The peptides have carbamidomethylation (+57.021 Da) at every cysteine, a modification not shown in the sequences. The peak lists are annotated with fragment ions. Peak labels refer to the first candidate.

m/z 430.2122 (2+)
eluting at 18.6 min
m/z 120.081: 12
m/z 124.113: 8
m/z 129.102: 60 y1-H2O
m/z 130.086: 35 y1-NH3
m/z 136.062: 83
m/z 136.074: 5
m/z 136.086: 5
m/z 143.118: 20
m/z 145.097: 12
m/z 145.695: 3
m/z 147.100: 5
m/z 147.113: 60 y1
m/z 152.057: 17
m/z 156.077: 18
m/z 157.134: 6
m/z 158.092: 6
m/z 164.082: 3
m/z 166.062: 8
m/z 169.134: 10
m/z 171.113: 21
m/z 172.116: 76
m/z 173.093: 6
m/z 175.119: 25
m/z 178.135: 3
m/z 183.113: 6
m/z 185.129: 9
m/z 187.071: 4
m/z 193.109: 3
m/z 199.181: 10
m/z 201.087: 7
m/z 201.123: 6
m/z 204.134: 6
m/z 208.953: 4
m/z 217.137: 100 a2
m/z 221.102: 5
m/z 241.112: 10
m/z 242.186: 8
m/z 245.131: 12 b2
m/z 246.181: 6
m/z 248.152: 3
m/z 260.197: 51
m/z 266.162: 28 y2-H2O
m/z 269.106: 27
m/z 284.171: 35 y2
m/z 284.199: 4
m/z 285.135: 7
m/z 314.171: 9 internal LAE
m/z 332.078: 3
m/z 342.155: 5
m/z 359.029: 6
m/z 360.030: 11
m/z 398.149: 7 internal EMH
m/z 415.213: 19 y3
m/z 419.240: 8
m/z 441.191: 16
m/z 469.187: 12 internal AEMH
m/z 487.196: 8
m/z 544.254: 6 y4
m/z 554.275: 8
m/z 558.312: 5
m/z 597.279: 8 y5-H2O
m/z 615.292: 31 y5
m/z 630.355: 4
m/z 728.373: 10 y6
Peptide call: MLAEMHK
Chance of being right: 99%
Modifications: none; Elemental formula: C36H62N10O10S2; Mass error: +0.8 ppm; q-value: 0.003; Stretches of unproven order: none

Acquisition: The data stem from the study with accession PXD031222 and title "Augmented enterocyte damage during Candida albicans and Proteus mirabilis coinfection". The study's record names Candida albicans and Proteus mirabilis HI4320. The study asks why coinfection of enterocytes with Candida albicans and Proteus mirabilis causes more host cell damage than either microbe alone. For proteomics, P. mirabilis was grown in plain cell culture medium (KBM) or in Candida-conditioned KBM (CCM) for 5 h. Bacterial pellets (proteome) and supernatants (secretome) were analysed to compare hemolysin HpmA abundance. The sample: strain: HI4320; medium: KBM cell culture medium; treatment: none (unconditioned medium); time: 5 h. Digested with trypsin. Spectra from Q Exactive HF.